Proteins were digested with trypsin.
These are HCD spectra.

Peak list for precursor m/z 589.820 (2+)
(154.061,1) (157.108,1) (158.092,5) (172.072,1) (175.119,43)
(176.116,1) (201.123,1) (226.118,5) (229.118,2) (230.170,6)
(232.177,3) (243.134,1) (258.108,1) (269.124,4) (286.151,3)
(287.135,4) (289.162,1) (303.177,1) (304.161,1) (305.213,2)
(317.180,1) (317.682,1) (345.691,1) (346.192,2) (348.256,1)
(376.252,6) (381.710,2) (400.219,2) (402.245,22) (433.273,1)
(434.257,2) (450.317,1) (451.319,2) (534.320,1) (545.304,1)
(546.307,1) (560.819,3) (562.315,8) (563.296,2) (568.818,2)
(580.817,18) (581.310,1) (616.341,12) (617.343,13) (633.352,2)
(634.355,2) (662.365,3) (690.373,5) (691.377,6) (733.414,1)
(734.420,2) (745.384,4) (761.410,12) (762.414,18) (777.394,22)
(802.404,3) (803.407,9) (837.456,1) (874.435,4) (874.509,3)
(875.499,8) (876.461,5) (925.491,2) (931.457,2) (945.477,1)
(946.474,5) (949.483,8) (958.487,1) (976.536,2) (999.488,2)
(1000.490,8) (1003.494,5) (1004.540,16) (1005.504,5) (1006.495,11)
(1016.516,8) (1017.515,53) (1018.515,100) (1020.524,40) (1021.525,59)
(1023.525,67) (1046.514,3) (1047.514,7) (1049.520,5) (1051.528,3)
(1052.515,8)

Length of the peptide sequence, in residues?
Length: 7 residues.

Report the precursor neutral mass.
1177.625 Da, the result of (m/z minus 1.00728) times 2.

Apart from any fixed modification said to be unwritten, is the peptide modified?
Reportable modification: yes; a TMTpro tag on the N-terminus.

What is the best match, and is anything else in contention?
(tmtpro)-EEVDVQR, probability 98%

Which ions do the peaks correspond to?
175.119 y(1)+
402.245 y(3)+
777.394 b(4)+
580.817 parent-H2O++
616.341 y(5)+
158.092 y(1)-NH3+
876.461 b(5)+
745.384 y(6)+
286.151 y(2)-NH3+
662.365 b(3)+
305.213 tag ion
434.257 b(1)+
563.296 b(2)+
581.310 parent-NH3++
157.108 y(1)-H2O+
303.177 y(2)+

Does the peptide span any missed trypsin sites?
It has none.